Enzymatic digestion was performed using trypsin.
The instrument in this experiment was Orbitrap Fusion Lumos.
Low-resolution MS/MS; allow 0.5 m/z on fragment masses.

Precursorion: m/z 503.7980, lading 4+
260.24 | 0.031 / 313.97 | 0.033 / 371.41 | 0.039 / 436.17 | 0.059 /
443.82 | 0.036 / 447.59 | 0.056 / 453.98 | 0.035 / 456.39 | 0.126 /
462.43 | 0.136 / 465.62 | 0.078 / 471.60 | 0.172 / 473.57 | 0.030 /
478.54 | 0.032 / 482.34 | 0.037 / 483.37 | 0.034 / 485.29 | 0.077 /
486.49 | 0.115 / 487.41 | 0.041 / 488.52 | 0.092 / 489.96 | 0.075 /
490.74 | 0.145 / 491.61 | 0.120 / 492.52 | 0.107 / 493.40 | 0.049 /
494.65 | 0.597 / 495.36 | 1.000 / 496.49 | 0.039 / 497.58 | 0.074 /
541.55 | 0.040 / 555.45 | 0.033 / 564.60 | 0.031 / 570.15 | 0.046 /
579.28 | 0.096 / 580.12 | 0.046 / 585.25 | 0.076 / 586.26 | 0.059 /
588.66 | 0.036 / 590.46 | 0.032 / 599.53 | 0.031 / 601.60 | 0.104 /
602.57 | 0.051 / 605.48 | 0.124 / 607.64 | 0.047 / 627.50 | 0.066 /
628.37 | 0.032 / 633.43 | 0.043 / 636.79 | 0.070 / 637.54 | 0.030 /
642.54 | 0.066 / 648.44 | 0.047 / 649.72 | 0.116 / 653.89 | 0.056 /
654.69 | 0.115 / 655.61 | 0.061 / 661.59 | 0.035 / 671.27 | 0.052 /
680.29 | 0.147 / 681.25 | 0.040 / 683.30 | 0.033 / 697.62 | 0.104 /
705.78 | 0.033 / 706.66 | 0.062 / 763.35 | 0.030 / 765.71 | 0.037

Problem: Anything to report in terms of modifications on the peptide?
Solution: No modification to report.

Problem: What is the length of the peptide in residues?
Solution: 18 amino acid residues.

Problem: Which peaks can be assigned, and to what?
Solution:
488.52: y4
601.60: y5
680.29: y12^2+
654.69: b6
486.49: b9^2+
697.62: b13-H2O^2+
471.60: b13^3+ or y4-NH3
602.57: y5 M+1
655.61: b6 M+1

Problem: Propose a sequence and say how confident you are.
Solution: IKDAILSTEKNPTIVEIK [high, 95%]

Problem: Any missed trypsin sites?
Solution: No cut occurred after K2 and K10, so the count is 2.

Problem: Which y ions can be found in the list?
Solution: y4, y5 and y12.